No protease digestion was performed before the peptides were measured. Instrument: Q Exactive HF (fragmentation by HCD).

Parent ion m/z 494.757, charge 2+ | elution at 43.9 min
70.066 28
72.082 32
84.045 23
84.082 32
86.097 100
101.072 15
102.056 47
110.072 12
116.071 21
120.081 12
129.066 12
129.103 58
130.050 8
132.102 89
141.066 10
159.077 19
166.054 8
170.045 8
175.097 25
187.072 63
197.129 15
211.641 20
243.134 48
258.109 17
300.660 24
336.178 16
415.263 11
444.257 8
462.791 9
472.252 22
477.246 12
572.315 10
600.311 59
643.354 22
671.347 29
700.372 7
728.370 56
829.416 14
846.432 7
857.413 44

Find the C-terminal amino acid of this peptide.
Leucine or isoleucine, L/I.

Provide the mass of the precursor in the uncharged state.
The neutral mass is 987.499 Da, from (m/z − 1.00728) × 2.

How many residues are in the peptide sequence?
Residue count: 9.

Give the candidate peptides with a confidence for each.
RESVQAGEL (prob. 99%)

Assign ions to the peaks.
ion	m/z
imm(L/I)	86.097
y1	132.102
int(GE)	187.072
b5	600.311
b7	728.370
y2-H2O	243.134
imm(E)	102.056
b8	857.413
imm(V)	72.082
b6	671.347
b5^2	300.660
imm(E-H2O)	84.045
a6	643.354
b4	472.252
int(GE-CO)	159.077
int(AGE)	258.109
b6^2	336.178
imm(Q)	101.072
a8	829.416
int(AG)	129.066
a5	572.315
a4	444.257
a7	700.372

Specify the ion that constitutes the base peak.
Identity of m/z 86.097: imm(L/I) - the immonium ion of leucine or isoleucine.

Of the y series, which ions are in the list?
y1.